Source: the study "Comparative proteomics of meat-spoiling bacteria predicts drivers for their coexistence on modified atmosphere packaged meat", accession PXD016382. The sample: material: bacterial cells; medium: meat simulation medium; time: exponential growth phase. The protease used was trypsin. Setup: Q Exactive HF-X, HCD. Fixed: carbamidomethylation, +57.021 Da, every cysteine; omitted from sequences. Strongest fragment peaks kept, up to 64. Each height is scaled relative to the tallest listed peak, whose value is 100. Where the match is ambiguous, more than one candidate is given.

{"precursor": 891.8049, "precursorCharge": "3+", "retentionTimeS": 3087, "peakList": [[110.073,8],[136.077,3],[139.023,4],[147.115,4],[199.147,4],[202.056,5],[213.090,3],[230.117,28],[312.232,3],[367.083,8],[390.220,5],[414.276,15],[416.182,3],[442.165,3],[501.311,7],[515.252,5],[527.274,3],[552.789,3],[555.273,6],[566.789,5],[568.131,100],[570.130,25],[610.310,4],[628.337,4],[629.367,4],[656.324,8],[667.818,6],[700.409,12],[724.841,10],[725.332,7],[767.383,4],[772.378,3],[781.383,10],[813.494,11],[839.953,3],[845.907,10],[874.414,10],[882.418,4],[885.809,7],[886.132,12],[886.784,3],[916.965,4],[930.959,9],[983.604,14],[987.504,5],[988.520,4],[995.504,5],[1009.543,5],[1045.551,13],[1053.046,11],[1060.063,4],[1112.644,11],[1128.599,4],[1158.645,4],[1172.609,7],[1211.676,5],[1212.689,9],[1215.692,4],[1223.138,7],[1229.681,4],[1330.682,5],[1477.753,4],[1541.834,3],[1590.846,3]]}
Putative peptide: FGGGVHTPELHSDNLEGLIAQSPGIK
Conf.: secure
Alternatives: -
Formula: C118H185N33O38 | Theoretical neutral mass: 2672.3558 Da | Mass error: +13.8 ppm | Share of listed intensity explained: 40% | Peptide ends: one end was not made by the enzyme
Matched peaks: 414.276 [y4], 983.604 [y10], 700.409 [y7], 886.132 [precursor-NH3³⁺], 813.494 [y8], 1112.644 [y11], 724.841 [b14²⁺], 874.414 [b17²⁺], 845.907 [b16²⁺], 781.383 [b15²⁺], 930.959 [b18²⁺], 656.324 [b7], 110.073 [imm. H], 501.311 [y5], 555.273 [b6], 667.818 [b13²⁺], 1009.543 [y19²⁺], 995.504 [b10], 566.789 [b11²⁺], 987.504 [b19²⁺], 629.367 [y6], 1128.599 [y21²⁺], 610.310 [b12²⁺], 147.115 [y1], 882.418 [b9], 1060.063 [y20²⁺], 839.953 [y16²⁺], 1541.834 [y15], 772.378 [b15-H2O²⁺]